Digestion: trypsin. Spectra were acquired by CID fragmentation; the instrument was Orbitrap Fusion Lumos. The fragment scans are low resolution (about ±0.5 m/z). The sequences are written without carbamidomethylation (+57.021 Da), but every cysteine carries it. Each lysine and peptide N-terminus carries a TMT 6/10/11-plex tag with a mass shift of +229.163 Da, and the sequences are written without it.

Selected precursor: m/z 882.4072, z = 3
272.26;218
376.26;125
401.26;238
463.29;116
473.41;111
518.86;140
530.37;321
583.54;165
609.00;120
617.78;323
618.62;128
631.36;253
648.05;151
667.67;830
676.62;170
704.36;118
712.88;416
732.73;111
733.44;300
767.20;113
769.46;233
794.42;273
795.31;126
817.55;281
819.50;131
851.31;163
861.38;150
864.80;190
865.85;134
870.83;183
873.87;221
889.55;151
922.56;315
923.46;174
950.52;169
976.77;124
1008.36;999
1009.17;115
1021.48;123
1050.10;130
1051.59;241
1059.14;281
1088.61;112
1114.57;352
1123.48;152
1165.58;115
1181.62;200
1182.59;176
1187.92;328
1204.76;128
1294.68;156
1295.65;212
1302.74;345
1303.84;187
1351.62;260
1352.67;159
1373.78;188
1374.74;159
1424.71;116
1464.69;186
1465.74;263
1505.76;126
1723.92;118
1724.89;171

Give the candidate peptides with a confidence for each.
GDMDQIM[+15.9949]ESVLCVQYTEEPR
Conf.: probable
Also possible: GDM[+15.9949]DQIMESVLCVQYTEEPR [unlikely]
The peaks do not settle the modification site.

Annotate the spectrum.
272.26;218 [y2]
376.26;125 [?]
401.26;238 [y3]
463.29;116 [?]
473.41;111 [?]
518.86;140 [?]
530.37;321 [y4]
583.54;165 [?]
609.00;120 [?]
617.78;323 [?]
618.62;128 [?]
631.36;253 [y5]
648.05;151 [y10(2+)]
667.67;830 [b10-H2O(2+)]
676.62;170 [b10(2+)]
704.36;118 [?]
712.88;416 [?]
732.73;111 [?]
733.44;300 [?]
767.20;113 [?]
769.46;233 [?]
794.42;273 [y6]
795.31;126 [y6 M+1]
817.55;281 [?]
819.50;131 [?]
851.31;163 [?]
861.38;150 [?]
864.80;190 [?]
865.85;134 [?]
870.83;183 [?]
873.87;221 [?]
889.55;151 [b6]
922.56;315 [y7]
923.46;174 [y7 M+1]
950.52;169 [?]
976.77;124 [?]
1008.36;999 [b15(2+)]
1009.17;115 [?]
1021.48;123 [y8]
1050.10;130 [?]
1051.59;241 [?]
1059.14;281 [?]
1088.61;112 [?]
1114.57;352 [?]
1123.48;152 [b17(2+)]
1165.58;115 [b8]
1181.62;200 [y9]
1182.59;176 [y9 M+1]
1187.92;328 [b18(2+)]
1204.76;128 [?]
1294.68;156 [y10]
1295.65;212 [?]
1302.74;345 [?]
1303.84;187 [?]
1351.62;260 [b10]
1352.67;159 [b10 M+1]
1373.78;188 [?]
1374.74;159 [?]
1424.71;116 [?]
1464.69;186 [b11]
1465.74;263 [?]
1505.76;126 [?]
1723.92;118 [b13]
1724.89;171 [?]